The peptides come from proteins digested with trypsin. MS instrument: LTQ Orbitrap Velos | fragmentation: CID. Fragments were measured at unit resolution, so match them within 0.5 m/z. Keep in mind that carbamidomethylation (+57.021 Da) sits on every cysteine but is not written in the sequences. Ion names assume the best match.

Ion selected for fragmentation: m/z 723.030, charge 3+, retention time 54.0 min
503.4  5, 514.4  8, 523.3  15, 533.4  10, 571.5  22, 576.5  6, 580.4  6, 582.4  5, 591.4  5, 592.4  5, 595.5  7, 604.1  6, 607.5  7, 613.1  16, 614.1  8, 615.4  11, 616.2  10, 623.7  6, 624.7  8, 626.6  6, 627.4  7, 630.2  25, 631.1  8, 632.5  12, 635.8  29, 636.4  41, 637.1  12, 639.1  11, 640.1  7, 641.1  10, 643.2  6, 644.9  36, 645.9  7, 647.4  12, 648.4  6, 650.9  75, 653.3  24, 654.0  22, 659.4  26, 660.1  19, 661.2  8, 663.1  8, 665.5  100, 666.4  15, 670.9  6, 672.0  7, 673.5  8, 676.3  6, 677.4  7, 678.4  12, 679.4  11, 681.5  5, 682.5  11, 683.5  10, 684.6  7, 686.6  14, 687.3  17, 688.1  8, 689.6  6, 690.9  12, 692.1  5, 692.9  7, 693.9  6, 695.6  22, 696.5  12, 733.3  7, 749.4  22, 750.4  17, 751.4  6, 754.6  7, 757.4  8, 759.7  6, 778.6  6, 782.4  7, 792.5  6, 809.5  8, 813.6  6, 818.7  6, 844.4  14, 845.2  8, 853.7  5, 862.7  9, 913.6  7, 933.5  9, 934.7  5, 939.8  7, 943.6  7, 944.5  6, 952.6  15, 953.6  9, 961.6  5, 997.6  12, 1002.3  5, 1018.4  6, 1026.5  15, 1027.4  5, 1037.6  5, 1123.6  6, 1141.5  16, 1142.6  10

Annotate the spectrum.
y10++ = 571.5, b11++ = 613.1, y10 = 1141.5, y4 = 523.3, b9 = 1026.5, y7 = 844.4, y10 M+1 = 1142.6, b5-H2O = 533.4, y7 M+1 = 845.2, y6 = 757.4, y8 = 943.6, b9 M+1 = 1027.4

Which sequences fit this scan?
SHVQVVTFQPTVSYAFNDK - 99%

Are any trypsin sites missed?
Zero.

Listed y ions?
y4, y6, y7, y8 and y10.

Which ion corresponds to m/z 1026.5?
Ion b9 is the peak at m/z 1026.5: the first 9 residues (SHVQVVTFQ), charge 1+.